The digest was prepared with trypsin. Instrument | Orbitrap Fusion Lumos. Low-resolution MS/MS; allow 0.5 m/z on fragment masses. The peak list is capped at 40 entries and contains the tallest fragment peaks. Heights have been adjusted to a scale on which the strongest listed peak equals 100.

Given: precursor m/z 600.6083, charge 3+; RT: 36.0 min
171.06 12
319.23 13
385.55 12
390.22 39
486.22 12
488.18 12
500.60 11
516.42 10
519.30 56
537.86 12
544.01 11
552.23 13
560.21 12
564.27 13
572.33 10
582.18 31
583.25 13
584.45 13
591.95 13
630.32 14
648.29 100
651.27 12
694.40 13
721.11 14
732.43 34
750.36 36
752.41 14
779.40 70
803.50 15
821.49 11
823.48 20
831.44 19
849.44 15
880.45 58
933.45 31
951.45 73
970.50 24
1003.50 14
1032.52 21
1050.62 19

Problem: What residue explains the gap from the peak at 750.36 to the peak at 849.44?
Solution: Between the peaks lies a gap of 99.08, matching valine (V), for which the residue mass is 99.07.

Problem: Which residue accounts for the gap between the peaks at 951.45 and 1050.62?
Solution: That is a gap of 99.17, so it matches valine (V) (residue mass 99.07).

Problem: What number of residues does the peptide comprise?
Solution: Residue count: 17.

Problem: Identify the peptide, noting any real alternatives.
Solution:
- AVTTDDFVATMEEASGR 99%

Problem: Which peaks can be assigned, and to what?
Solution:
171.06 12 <b2>
319.23 13 <y3>
385.55 12 <n/a>
390.22 39 <y4>
486.22 12 <n/a>
488.18 12 <b5>
500.60 11 <n/a>
516.42 10 <n/a>
519.30 56 <y5>
537.86 12 <n/a>
544.01 11 <n/a>
552.23 13 <n/a>
560.21 12 <n/a>
564.27 13 <n/a>
572.33 10 <n/a>
582.18 31 <n/a>
583.25 13 <n/a>
584.45 13 <n/a>
591.95 13 <n/a>
630.32 14 <y6-18>
648.29 100 <y6>
651.27 12 <n/a>
694.40 13 <n/a>
721.11 14 <n/a>
732.43 34 <b14-18^2 or b7-18>
750.36 36 <b7>
752.41 14 <n/a>
779.40 70 <y7>
803.50 15 <n/a>
821.49 11 <n/a>
823.48 20 <n/a>
831.44 19 <b8-18>
849.44 15 <b8>
880.45 58 <y8>
933.45 31 <n/a>
951.45 73 <y9>
970.50 24 <n/a>
1003.50 14 <b10-18>
1032.52 21 <y10-18>
1050.62 19 <y10>

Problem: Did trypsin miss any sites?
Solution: No missed sites.

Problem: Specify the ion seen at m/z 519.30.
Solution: The signal at m/z 519.30 corresponds to y5, namely the last 5 residues (EASGR), charge 1+.

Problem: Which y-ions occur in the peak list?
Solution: y3, y4, y5, y6, y7, y8, y9 and y10.

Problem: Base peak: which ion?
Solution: m/z 648.29 is assigned as y6, that is, the last 6 residues (EEASGR), charge 1+.